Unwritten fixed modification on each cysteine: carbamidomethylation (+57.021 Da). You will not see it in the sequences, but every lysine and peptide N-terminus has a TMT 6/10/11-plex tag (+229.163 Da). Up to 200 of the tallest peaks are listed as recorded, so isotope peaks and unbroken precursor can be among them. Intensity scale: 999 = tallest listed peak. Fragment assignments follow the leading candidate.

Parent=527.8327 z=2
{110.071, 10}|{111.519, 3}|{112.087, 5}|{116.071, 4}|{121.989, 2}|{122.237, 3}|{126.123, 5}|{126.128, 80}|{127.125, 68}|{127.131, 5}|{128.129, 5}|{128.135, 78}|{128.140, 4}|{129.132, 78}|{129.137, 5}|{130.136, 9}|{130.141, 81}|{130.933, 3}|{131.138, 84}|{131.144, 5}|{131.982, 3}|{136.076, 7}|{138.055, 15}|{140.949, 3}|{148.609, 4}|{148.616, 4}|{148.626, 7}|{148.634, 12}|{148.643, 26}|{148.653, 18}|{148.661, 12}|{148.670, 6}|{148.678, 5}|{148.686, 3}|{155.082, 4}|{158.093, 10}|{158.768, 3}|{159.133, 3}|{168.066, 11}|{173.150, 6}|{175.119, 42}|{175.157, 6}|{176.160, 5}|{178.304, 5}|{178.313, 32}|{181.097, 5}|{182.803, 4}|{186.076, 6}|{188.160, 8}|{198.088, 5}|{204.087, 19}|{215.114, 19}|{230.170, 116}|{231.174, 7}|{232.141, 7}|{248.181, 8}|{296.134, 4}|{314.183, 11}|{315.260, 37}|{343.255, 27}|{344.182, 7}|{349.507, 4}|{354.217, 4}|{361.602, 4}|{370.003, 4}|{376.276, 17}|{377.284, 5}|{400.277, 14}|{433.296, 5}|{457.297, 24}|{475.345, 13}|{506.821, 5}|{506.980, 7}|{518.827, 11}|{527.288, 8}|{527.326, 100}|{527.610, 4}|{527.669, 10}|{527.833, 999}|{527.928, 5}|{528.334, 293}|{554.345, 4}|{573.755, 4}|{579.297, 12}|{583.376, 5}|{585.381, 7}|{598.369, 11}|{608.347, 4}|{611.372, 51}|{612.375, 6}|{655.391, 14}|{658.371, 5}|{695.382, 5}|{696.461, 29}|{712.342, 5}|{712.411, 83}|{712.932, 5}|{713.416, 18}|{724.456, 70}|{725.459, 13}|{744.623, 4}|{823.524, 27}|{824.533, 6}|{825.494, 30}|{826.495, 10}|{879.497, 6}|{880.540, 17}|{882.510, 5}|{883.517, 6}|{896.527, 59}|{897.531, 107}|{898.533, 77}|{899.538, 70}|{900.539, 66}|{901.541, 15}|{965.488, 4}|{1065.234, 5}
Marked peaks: immonium R-NH3 112.087, reporter ion 126.123, reporter ion 126.128, reporter ion 127.125, reporter ion 127.131, reporter ion 128.129, reporter ion 128.135, reporter ion 128.140, reporter ion 129.132, reporter ion 129.137, reporter ion 130.136, reporter ion 130.141, reporter ion 131.138, reporter ion 131.144, y_1-NH3 158.093, y_1 175.119, y_2-NH3 215.114, cleaved tag 230.170, cleaved tag M+1 231.174, y_2 232.141, y_3-NH3 314.183, a_1 315.260, b_1 343.255, b_2 400.277, b_3 457.297, precursor-H2O++ 518.827, precursor++ 527.833, precursor++ M+1 528.334, b_4 554.345, a_5 583.376, y_6 598.369, b_5 611.372, b_5 M+1 612.375, y_7 655.391, y_8-NH3 695.382, a_6 696.461, y_8 712.411, y_8 M+1 713.416, b_6 724.456, b_6 M+1 725.459, b_7 823.524, b_7 M+1 824.533, b_8 880.540
Peptide: IGGPGLVGR
Certainty: 0.99
Modifications: only the fixed ones | Chemical formula: C44[13C]4H84N13[15N]O12 | Precursor mass error: +1.0 ppm | Matched intensity: 71% | Cleavages seen: 8 of 8 | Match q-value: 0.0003 | Order not fixed by the main ion series: none

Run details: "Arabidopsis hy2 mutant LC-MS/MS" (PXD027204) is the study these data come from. The biological source of the sample is Arabidopsis thaliana. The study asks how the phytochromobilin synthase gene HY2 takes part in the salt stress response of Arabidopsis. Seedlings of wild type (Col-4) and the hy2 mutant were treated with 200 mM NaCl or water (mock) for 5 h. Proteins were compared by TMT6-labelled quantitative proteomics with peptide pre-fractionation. Sample details: strain: Col-4; material: seedlings; genotype: wild type; medium: half-strength Murashige and Skoog, 1% sucrose, agar; fraction: 5. Digestion of the proteins employed trypsin. Tandem mass spectra were obtained on Orbitrap Fusion Lumos by means of HCD fragmentation.